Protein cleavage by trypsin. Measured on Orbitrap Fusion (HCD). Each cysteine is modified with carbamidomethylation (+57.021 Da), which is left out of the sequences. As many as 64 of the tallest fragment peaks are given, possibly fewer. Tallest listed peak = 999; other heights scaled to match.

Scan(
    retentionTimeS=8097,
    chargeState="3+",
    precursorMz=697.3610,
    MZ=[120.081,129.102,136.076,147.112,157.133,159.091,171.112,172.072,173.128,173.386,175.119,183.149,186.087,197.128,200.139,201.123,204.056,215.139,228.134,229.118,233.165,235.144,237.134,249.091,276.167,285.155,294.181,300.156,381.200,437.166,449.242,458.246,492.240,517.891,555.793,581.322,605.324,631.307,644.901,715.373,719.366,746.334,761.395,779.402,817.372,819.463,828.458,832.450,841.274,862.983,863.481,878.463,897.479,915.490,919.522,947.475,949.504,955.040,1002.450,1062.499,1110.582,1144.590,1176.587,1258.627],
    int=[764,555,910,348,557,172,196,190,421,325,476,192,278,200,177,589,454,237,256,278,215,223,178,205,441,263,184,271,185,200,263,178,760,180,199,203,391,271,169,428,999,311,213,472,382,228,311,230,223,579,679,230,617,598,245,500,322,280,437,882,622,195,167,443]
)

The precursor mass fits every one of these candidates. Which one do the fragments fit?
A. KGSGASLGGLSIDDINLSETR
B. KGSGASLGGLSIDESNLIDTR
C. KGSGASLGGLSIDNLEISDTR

A = KGSGASLGGLSIDDINLSETR.

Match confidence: near certain, 99%
Marked peaks: 175.119 [y1] | 276.167 [y2] | 492.240 [y4] | 605.324 [y5] | 719.366 [y6] | 832.450 [y7] | 947.475 [y8] | 1062.499 [y9] | 715.373 [b9] | 828.458 [b10] | 915.490 [b11] | 458.246 [b11^2+] | 1258.627 [b14] | 897.479 [b11-H2O] | 449.242 [b11-H2O^2+] | 228.134 [internal LGG]